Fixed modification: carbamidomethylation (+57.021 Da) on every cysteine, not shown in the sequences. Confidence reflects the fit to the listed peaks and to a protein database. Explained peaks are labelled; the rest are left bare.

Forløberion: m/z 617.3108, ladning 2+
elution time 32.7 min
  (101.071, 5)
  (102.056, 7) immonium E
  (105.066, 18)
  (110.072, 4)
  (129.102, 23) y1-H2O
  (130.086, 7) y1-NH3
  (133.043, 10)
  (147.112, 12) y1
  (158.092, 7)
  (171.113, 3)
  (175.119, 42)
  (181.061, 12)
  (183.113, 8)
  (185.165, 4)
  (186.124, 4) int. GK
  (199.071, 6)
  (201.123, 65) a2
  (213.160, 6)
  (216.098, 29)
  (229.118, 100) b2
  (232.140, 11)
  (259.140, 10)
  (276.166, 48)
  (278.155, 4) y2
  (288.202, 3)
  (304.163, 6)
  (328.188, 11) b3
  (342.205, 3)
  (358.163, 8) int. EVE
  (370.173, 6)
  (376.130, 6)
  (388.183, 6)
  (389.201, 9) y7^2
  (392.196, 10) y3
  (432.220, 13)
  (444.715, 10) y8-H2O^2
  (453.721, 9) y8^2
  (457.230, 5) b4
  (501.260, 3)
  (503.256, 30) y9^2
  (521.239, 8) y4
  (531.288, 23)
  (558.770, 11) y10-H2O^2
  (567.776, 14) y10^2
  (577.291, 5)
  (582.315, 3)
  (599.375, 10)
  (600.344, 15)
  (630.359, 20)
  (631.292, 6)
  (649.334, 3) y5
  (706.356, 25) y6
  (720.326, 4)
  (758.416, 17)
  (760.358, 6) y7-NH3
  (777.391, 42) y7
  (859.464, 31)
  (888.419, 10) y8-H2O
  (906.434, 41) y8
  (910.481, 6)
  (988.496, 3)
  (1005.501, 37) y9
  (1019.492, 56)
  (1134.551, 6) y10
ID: VEVEAGKENMK - 99%
PTMs: none; Formula: C51H88N14O19S; Calculated mass: 1232.6071 Da; Precursor mass error: -0.0 ppm; Bond coverage: 10 of 10; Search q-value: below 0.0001; Taxon: Mus musculus; Precursor neutral mass: 1232.607 Da
Probably co-isolated: SQCTQVVQER, 2+, precursor 617.80. Ions: y1 175.119, b2 216.098, y2 304.163, b3 376.130, y3 432.220, y4 531.288, y5 630.359, y6 758.416, y7 859.464, y8 1019.492

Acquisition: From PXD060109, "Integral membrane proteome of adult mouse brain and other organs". Biological source: Mus musculus. Recorded for this sample: genotype: wild type; material: intestine; extract: integral membrane fraction (carbonate-extracted); time: adult. The proteins underwent trypsin digestion.